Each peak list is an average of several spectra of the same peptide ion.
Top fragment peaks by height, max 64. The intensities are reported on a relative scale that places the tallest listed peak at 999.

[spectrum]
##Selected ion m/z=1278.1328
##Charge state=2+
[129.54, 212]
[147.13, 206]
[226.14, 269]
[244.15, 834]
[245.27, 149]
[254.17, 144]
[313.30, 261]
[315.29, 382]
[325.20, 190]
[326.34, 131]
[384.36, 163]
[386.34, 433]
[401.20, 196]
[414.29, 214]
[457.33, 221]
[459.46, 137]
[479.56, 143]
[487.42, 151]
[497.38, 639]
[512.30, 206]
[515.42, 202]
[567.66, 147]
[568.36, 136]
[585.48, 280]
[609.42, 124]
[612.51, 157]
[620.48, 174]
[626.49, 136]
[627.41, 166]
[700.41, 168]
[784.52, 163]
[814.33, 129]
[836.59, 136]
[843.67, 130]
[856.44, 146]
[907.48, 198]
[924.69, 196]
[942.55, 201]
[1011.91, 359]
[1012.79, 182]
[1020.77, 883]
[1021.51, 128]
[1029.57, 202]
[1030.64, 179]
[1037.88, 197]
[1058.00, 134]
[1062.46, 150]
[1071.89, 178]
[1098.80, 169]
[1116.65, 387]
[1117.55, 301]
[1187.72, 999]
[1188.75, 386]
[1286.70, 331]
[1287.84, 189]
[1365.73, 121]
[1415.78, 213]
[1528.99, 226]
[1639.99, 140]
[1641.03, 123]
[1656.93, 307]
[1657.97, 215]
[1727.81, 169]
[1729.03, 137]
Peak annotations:
| m/z | ion |
|---|---|
| 147.13 | y1 |
| 244.15 | y2 or a3 |
| 254.17 | b3-H2O |
| 315.29 | y3 |
| 325.20 | b4-H2O |
| 386.34 | y4 |
| 414.29 | b5 |
| 457.33 | y5 |
| 487.42 | a6 |
| 497.38 | b6-H2O |
| 515.42 | b6 |
| 568.36 | y6-NH3 |
| 585.48 | y6 |
| 612.51 | b7 |
| 700.41 | y7 |
| 942.55 | y9 |
| 1029.57 | y10 |
| 1071.89 | y21²⁺ |
| 1116.65 | y11 |
| 1117.55 | y11 13C |
| 1187.72 | y12 |
| 1188.75 | y12 13C |
| 1286.70 | y13 |
| 1287.84 | y13 13C |
| 1528.99 | y15 |
| 1656.93 | y16 |
| 1657.97 | y16 13C |
| 1727.81 | y17 |
Peptide: GLTAATPN(deam)TAQNQVASSELDQAAAPK, tentative or GLTAATPNTAQNQ(deam)VASSELDQAAAPK, doubtful or GLTAATPNTAQ(deam)NQVASSELDQAAAPK, doubtful or GLTAATPNTAQN(deam)QVASSELDQAAAPK, doubtful

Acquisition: Species sampled: Zea mays. Fragmentation type: HCD. Fragment m/z values are accurate only to about 0.5.